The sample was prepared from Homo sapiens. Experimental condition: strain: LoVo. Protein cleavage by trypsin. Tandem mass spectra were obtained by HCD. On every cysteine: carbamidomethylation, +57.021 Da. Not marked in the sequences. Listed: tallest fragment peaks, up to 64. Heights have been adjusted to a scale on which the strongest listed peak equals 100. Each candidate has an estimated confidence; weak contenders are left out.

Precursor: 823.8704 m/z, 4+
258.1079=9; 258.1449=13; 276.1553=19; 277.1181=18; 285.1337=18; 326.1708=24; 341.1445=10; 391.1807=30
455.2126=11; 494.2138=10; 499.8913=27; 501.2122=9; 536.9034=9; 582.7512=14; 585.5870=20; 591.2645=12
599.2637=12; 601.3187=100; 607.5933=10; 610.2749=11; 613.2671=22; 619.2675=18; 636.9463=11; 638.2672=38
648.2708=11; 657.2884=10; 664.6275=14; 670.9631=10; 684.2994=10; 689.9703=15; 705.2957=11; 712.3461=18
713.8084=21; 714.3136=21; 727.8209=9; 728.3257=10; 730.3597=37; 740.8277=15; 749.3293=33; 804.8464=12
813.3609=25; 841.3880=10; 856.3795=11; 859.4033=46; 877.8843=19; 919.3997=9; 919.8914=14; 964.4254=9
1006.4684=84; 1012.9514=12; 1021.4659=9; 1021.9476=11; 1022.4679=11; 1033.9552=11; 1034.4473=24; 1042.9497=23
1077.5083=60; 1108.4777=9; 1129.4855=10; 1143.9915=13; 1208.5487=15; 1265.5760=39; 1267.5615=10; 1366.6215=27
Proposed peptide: HFSEHPSTSK(carb)MNAQETATGMAFEEPIDEK
Confidence in the match: 95%
Chemical formula: C139H210N38O51S2; Precursor error: +2.3 ppm; Intensity explained: 80%; Organism: Homo sapiens; Observed mass: 3291.452 Da
Fragment ions:
| m/z | ion |
|---|---|
| 276.1553 | y2 |
| 391.1807 | y3 |
| 601.3187 | y5 |
| 730.3597 | y6 |
| 859.4033 | y7 |
| 1006.4684 | y8 |
| 1077.5083 | y9 |
| 1208.5487 | y10 |
| 1265.5760 | y11 |
| 1366.6215 | y12 |
| 285.1337 | b2 |
| 501.2122 | b4 |
| 638.2672 | b5 |
| 591.2645 | b10^2 |
| 713.8084 | b12^2 |
| 749.3293 | b13^2 |
| 499.8913 | b13^3 |
| 813.3609 | b14^2 |
| 877.8843 | b15^2 |
| 585.5870 | b15^3 |
| 619.2675 | b16^3 |
| 1042.9497 | b19^2 |
| 1108.4777 | b20^2 |
| 1143.9915 | b21^2 |
| 258.1449 | y2-H2O |
| 712.3461 | y6-H2O |
| 841.3880 | y7-H2O |
| 582.7512 | b10-NH3^2 |
| 648.2708 | b11-NH3^2 |
| 705.2957 | b12-NH3^2 |
| 740.8277 | b13-NH3^2 |
| 804.8464 | b14-NH3^2 |
| 919.3997 | b16-H2O^2 |
| 919.8914 | b16-NH3^2 |
| 1033.9552 | b19-H2O^2 |
| 1034.4473 | b19-NH3^2 |
| 610.2749 | a5 |
| 258.1079 | QE internal |
| 277.1181 | FE internal |
| 326.1708 | PID internal |
| 455.2126 | EPID internal |
| 714.3136 | b12^2 isotope |